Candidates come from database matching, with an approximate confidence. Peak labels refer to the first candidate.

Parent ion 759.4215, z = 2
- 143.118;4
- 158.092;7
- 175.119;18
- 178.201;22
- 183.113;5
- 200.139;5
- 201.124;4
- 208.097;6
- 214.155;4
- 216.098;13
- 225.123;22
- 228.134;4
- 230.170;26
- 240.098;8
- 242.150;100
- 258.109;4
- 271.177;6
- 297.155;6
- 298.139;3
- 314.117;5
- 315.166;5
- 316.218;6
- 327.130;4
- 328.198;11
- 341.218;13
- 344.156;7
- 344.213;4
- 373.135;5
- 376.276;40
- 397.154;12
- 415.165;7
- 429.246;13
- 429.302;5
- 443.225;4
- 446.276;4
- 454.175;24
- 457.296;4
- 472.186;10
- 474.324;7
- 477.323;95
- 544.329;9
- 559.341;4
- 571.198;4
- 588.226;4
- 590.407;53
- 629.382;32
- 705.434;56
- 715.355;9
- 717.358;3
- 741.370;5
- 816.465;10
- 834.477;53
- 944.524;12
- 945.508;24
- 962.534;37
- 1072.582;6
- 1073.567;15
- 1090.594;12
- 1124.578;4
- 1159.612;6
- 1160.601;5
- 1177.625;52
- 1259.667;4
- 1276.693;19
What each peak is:
m/z 376.276: y1
m/z 477.323: y2
m/z 590.407: y3
m/z 705.434: y4
m/z 834.477: y5
m/z 962.534: y6
m/z 1090.594: y7
m/z 1177.625: y8
m/z 1276.693: y9
m/z 242.150: b2
m/z 341.218: b3
m/z 816.465: y5-H2O
m/z 944.524: y6-H2O
m/z 945.508: y6-NH3
m/z 1072.582: y7-H2O
m/z 1073.567: y7-NH3
m/z 1159.612: y8-H2O
m/z 1160.601: y8-NH3
m/z 1259.667: y9-NH3
m/z 225.123: b2-NH3
m/z 214.155: a2
m/z 200.139: int(QV-CO)
m/z 216.098: int(SQ)
m/z 228.134: int(QV)
m/z 240.098: int(QE-H2O)
m/z 258.109: int(QE)
m/z 297.155: int(QVS-H2O)
m/z 315.166: int(QVS)
m/z 344.156: int(SQQ)
m/z 373.135: int(QED)
m/z 443.225: int(QVSQ)
m/z 230.170: tag ion
First choice: LQVSQQEDITK(tmt) (0.99)
Mods: a TMT 6/10/11-plex tag on K11
Molecular formula: C62[13C]4H113N16[15N]O23
Error: -1.0 ppm
Bond coverage: 9 of 10
Protein: Inositol monophosphatase 1 (Impa1, O55023)
Taxon: Mus musculus
Measured neutral mass: 1516.828 Da
Residues the ladder does not order: L1-Q2

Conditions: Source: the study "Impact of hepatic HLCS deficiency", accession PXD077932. The sample is from Mus musculus. Sample conditions: run type: fraction series; material: liver; genotype: Hlcs floxed; time: 24 h fasted; tmt mix: eGFP-injected control and iCre-injected Hlcs liver knockout; fraction: 8. The peptides come from proteins digested with trypsin. Spectra were acquired by HCD fragmentation; the instrument was Orbitrap Fusion Lumos.